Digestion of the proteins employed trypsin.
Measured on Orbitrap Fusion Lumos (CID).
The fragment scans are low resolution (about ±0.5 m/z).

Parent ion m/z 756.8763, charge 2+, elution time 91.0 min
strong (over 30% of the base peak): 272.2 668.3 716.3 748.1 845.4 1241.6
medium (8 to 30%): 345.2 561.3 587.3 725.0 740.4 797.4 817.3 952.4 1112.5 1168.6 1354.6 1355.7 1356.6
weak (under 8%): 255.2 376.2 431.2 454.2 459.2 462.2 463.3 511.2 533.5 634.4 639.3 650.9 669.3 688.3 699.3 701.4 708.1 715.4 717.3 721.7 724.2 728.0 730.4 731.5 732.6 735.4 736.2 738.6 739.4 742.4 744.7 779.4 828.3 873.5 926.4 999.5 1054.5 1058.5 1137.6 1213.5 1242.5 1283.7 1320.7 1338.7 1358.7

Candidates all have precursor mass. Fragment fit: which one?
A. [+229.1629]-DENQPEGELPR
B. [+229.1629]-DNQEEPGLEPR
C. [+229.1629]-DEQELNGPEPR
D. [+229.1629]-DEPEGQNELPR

Answer: B, [+229.1629]-DNQEEPGLEPR.

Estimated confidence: confident, 99%
Peak identities: 255.2 is y(2)-NH3, 272.2 is y(2), 345.2 is b(1), 431.2 is a(2), 459.2 is b(2), 587.3 is b(3), 668.3 is y(6), 669.3 is y(6) 13C, 688.3 is a(4), 699.3 is b(4)-NH3, 716.3 is b(4), 717.3 is b(4) 13C, 748.1 is precursor-H2O++, 779.4 is y(7)-H2O, 797.4 is y(7), 817.3 is a(5), 828.3 is b(5)-NH3, 845.4 is b(5), 926.4 is y(8), 999.5 is b(7), 1054.5 is y(9), 1112.5 is b(8), 1168.6 is y(10), 1213.5 is a(9), 1241.6 is b(9), 1242.5 is b(9) 13C, 1320.7 is b(10)-H2O, 1338.7 is b(10)